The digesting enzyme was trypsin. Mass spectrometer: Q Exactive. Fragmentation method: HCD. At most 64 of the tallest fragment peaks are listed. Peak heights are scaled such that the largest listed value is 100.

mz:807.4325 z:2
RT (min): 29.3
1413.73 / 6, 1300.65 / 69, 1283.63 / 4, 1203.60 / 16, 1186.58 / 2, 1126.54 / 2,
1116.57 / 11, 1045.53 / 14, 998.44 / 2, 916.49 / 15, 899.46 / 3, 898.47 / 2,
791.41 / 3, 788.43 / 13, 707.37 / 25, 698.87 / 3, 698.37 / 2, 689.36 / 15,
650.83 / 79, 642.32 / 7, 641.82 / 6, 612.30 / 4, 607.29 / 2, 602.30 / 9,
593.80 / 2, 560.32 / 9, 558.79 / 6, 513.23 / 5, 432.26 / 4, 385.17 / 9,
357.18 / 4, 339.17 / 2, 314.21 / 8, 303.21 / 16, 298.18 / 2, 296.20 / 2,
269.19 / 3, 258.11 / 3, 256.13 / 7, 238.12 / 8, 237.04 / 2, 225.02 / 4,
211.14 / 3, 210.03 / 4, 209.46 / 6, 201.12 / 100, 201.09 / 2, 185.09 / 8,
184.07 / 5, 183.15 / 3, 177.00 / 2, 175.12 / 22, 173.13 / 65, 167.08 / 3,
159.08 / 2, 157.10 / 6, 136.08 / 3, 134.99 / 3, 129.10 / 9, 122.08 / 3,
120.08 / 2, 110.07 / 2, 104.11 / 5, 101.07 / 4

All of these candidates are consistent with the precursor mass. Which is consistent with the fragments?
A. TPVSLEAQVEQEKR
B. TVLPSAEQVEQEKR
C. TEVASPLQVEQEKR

It's B: TVLPSAEQVEQEKR.

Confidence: 99%
Ions assigned: 201.12 [b2] | 650.83 [y11 2+] | 1300.65 [y11] | 173.13 [a2] | 707.37 [y12 2+] | 175.12 [y1] | 1203.60 [y10] | 303.21 [y2] | 916.49 [y7] | 689.36 [y5] | 1045.53 [y8] | 788.43 [y6] | 1116.57 [y9] | 385.17 [internal-PSAE] | 560.32 [y4] | 602.30 [y10 2+] | 314.21 [b3] | 238.12 [internal-PSA-H2O] | 185.09 [internal-PS] | 642.32 [y11-NH3 2+] | 256.13 [internal-PSA] | 1413.73 [y12] | 157.10 [internal-PS-CO] | 558.79 [y9 2+] | 641.82 [y11-H2O 2+] | 513.23 [internal-PSAEQ] | 432.26 [y3] | 1283.63 [y11-NH3] | 357.18 [internal-EQV] | 101.07 [Q immonium] | 612.30 [internal-PSAEQV] | 183.15 [internal-LP-CO] | 167.08 [internal-PS-H2O] | 211.14 [internal-LP] | 258.11 [internal-EQ] | 899.46 [y7-NH3] | 201.09 [internal-AE] | 298.18 [internal-LPS] | 159.08 [internal-SA] | 698.37 [b7] | 339.17 [internal-EQV-H2O] | 898.47 [y7-H2O] | 1186.58 [y10-NH3] | 296.20 [b3-H2O]